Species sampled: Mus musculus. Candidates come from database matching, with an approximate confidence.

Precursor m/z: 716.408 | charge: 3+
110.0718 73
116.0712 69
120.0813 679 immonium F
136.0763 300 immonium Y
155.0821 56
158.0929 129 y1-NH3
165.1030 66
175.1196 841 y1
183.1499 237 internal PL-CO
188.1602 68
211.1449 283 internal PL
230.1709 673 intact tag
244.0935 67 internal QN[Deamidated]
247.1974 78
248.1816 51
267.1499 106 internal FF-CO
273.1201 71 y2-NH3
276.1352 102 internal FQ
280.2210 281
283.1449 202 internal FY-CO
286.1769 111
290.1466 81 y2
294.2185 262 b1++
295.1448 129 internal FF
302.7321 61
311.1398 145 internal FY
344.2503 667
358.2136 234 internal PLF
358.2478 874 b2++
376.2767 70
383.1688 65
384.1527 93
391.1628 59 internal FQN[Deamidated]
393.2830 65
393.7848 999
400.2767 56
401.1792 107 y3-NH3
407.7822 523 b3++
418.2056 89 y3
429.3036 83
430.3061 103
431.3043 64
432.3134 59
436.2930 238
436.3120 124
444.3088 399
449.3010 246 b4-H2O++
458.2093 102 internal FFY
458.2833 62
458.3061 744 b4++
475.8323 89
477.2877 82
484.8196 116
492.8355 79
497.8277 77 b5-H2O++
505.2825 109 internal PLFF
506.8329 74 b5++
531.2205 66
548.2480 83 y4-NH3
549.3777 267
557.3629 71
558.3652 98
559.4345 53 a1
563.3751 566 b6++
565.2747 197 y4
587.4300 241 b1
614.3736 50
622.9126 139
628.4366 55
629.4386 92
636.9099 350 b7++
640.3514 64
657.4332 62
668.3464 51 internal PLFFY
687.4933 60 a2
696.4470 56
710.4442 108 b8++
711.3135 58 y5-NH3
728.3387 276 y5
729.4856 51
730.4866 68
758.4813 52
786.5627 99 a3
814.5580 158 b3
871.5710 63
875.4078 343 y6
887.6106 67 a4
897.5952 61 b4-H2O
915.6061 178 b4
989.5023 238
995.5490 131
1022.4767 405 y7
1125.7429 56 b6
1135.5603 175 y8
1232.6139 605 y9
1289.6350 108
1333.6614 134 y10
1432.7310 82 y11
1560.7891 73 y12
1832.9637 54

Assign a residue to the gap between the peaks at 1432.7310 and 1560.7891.
A difference of 128.0581 is observed; it matches glutamine (Q), residue mass 128.0586.

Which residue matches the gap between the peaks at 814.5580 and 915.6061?
The two peaks differ by 101.0481; this matches threonine (T), residue mass 101.0477.

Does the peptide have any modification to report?
Yes, report a TMT 6/10/11-plex tag on the N-terminus, a TMT 6/10/11-plex tag on K1 and deamidation on N12.

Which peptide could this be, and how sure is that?
* [TMT6plex]-K[TMT6plex]QVTPLFFYFQN[Deamidated]R: very high, 99%

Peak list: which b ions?
b1, b2, b3, b4, b5, b6, b7 and b8.

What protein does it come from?
Aminopeptidase N (Anpep, P97449), residues 723 to 735.

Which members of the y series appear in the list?
y1, y2, y3, y4, y5, y6, y7, y8, y9, y10, y11 and y12.

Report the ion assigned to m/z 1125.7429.
The ion at m/z 1125.7429 is b6, corresponding to the first 6 residues (KQVTPL), charge 1+.